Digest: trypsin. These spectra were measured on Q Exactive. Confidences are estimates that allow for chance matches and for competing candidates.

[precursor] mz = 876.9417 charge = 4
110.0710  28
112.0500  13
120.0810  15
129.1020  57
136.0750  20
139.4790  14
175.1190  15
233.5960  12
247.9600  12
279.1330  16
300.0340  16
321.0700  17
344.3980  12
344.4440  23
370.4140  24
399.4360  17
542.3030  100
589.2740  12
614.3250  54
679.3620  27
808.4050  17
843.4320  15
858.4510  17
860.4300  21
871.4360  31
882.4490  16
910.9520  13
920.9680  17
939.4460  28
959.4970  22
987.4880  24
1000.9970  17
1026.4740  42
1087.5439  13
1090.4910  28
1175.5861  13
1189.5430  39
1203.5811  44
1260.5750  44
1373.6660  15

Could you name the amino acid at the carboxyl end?
Arginine, written R.

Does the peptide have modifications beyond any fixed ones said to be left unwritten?
No.

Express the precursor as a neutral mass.
(m/z − 1.00728) × 4 = 3503.738 Da.

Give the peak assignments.
y1 +R: 175.1190
y6: 542.3030
y7 +H: 679.3620
y8 +E: 808.4050
y9 +M: 939.4460
y10 +S: 1026.4740
y11 +Y: 1189.5430
y12 +A: 1260.5750
y13 +I: 1373.6660
y17^2: 871.4360
y18^2 +V: 920.9680
y21^2 +DAF: 1087.5439
b6: 614.3250
b8 +PF: 858.4510
b9 +E: 987.4880
b10 +C: 1090.4910
b11 +L: 1203.5811
b16^2: 882.4490
b17^2 +G: 910.9520
b19-H2O^2: 1000.9970
a9: 959.4970
a11: 1175.5861
imm. H: 110.0710
imm. F: 120.0810
imm. Y: 136.0750

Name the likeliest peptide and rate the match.
RAVEGTPFECLKDAFVGPTLIAYSMEHPGAAAR [0.99]

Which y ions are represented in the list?
y1, y6, y7, y8, y9, y10, y11, y12, y13, y17, y18 and y21.

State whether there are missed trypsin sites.
Total missed: 2 (after R1 and K12).

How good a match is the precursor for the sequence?
Expected m/z 876.9405; deviation +1.3 ppm.